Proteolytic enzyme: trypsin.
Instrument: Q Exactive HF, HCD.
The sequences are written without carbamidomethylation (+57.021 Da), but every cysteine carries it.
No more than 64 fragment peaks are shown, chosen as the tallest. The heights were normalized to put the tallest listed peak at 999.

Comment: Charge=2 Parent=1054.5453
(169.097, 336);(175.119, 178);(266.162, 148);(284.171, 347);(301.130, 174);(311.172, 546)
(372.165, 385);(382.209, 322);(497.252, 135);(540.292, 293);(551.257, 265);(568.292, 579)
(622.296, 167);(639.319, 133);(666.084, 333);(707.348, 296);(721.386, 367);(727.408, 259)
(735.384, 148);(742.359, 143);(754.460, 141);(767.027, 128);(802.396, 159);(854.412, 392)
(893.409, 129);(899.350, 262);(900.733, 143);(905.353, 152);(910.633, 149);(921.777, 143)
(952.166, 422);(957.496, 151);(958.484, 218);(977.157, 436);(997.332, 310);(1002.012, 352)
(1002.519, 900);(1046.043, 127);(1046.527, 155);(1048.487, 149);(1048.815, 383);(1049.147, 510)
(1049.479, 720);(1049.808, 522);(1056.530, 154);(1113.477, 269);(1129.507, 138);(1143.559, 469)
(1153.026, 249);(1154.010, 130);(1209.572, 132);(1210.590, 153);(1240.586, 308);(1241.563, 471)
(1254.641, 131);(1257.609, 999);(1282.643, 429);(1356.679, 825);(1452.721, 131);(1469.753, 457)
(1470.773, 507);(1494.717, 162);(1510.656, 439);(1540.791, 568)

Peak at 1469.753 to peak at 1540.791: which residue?
Gap of 71.038 observed, consistent with residue mass 71.037 for alanine (A).

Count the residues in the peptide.
Number of residues: 20.

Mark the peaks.
y2 284.171
y7 727.408
y9 957.496
y11 1143.559
y12 1257.609
y13 1356.679
y14 1469.753
y14²⁺ 735.384
y15 1540.791
b2 169.097
b4 382.209
b5 568.292
b6 639.319
y2-H2O 266.162
y12-NH3 1240.586
y14-NH3 1452.721
b5-NH3 551.257
b6-NH3 622.296
a5 540.292
int. PVN 311.172
int. NWA 372.165
int. PVNW 497.252

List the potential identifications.
APVNWALVNGETETGATLHK [0.99]

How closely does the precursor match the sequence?
The mass error is +3.0 ppm, as the calculated m/z is 1054.5422.

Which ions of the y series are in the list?
y2, y7, y9, y11, y12, y13, y14 and y15.